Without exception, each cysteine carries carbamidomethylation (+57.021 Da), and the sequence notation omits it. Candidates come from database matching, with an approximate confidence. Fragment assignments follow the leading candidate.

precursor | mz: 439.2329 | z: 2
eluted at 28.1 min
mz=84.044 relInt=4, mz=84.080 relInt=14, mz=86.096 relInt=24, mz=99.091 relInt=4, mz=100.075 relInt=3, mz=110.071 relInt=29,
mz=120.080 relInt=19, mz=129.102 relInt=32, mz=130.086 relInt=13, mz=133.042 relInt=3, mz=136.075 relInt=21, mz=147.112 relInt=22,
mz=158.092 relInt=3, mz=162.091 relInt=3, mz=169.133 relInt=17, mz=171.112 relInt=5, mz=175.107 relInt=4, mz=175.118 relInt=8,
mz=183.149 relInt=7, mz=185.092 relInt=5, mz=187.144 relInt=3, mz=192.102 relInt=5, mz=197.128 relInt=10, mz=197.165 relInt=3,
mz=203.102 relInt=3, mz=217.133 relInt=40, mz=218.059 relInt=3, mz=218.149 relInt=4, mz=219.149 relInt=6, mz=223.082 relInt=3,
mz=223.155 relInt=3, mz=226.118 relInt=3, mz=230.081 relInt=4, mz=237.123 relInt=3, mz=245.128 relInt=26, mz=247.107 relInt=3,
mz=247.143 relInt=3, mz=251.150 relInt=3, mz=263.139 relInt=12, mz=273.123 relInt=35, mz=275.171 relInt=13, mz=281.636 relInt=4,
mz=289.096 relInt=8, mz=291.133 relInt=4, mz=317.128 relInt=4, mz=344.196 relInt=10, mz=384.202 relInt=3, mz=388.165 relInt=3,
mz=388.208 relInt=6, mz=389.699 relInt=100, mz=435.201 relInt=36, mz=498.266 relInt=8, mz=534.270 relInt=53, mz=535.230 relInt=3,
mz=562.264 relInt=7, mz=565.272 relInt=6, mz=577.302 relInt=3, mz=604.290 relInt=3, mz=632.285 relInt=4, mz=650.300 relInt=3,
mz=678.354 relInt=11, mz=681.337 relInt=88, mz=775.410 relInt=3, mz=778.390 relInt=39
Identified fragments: {"y1 +K": 147.11, "y2 +A": 218.15, "y3 +G": 275.17, "y4 +C": 435.20, "y5 +V": 534.27, "y6 +F": 681.34, "y7 +P": 778.39, "y7++": 389.70, "b2 +VP": 197.13, "b3 +F": 344.20, "y1-H2O": 129.10, "y1-NH3": 130.09, "a2": 169.13, "PF-CO internal": 217.13, "CG internal": 218.06, "FV-CO internal": 219.15, "PF internal": 245.13, "FV internal": 247.14, "CGA internal": 289.10, "VCG internal": 317.13, "VCGA internal": 388.17, "PFVCGA internal": 632.29, "imm K-NH3": 84.08, "imm F": 120.08, "imm C(cam)": 133.04}
Possible peptides:
  VPFVCGAK, probability 99%
Modifications: only the fixed ones; Explained intensity: 68%; Bonds covered: 7 of 7; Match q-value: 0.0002; Protein: Pyridoxal 5'-phosphate synthase subunit PdxS (pdxS, A0A0S3UJQ7); Position in protein: 122-129; Species: Prevotella intermedia; Observed mass: 876.451 Da; Specificity: one end was not made by the enzyme

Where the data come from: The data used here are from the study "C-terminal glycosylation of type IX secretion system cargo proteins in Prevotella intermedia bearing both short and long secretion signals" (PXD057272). Source species: Prevotella intermedia ATCC 25611 = DSM 20706. Recorded for this sample: strain: ATCC 25611; medium: brain-heart infusion and tryptic soy broth with hemin, vitamin K and cysteine; time: 24 h growth. Enzyme: trypsin. Measurements were performed with Orbitrap Fusion Lumos as the instrument.